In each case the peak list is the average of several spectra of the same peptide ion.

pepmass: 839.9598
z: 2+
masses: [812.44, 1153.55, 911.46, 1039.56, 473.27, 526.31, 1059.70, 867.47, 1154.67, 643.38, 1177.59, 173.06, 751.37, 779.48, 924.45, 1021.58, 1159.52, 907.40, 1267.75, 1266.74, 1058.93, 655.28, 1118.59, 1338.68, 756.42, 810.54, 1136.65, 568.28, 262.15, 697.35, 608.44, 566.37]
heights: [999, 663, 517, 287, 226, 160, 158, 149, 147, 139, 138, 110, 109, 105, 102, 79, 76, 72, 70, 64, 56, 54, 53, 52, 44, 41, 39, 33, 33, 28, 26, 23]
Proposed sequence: AIDLLNQVGIPDPASR
Probability: 90%
Mods: none
Elemental formula: C73H123N21O24
Intensity explained: 71%
Bond coverage: 7 of 15
Source protein: Dipeptide transport ATP-binding protein DppD (dppD, P0AAG0)
Residues: 131-146
Fragment annotation: 812.44 = y8, 1153.55 = y11, 911.46 = y9, 1039.56 = y10, 526.31 = b5, 867.47 = b8, 1154.67 = y11 isotope, 751.37 = b7-NH3, 924.45 = b9, 1021.58 = y10-H2O, 907.40 = b9-NH3, 1266.74 = y12, 1136.65 = y11-NH3, 568.28 = y11-H2O++, 262.15 = y2

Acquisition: Sample source (organism): Escherichia coli. Fragmentation | HCD. MS2 resolution: low (0.5 m/z tolerance).